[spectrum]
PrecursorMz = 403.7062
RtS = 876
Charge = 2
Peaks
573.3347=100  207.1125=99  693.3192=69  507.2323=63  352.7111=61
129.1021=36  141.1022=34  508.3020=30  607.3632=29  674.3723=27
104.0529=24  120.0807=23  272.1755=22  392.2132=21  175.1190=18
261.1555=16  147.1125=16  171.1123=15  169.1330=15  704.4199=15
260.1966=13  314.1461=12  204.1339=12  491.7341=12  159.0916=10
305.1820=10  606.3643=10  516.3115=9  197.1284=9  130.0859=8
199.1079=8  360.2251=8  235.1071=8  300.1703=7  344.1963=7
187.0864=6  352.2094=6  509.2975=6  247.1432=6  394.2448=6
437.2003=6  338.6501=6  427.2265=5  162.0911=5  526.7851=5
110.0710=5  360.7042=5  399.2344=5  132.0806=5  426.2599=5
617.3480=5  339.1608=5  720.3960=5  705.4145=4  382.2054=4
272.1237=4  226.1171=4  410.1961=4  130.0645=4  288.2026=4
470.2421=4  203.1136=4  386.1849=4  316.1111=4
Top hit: LWDSTGK - 99%
Modifications: none | Molecular formula: C36H55N9O12 | Error: +1.0 ppm | Share of listed intensity explained: 21% | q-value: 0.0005 | Source protein: Acetylornithine and succinylornithine aminotransferase (Amuc_0872, B2UQH0) | Residues: 30-36 | Organism: Akkermansia muciniphila | Neutral mass: 805.398 Da
Peaks accounted for: 129.1021 [y1-H2O] | 130.0859 [y1-NH3] | 147.1125 [y1] | 159.0916 [immonium W] | 204.1339 [y2] | 272.1755 [a2] | 300.1703 [b2] | 305.1820 [y3] | 338.6501 [y6-NH3^2+] | 392.2132 [y4] | 693.3192 [y6]

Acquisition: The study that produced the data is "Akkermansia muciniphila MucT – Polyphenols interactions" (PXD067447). Organism: Akkermansia muciniphila ATCC BAA-835. Sample details: strain: MucT (ATCC BAA-835); material: cells; medium: basal medium; treatment: vehicle control; time: 21 h. The digestion used trypsin. How were the spectra acquired? On Orbitrap Exploris 480, using HCD.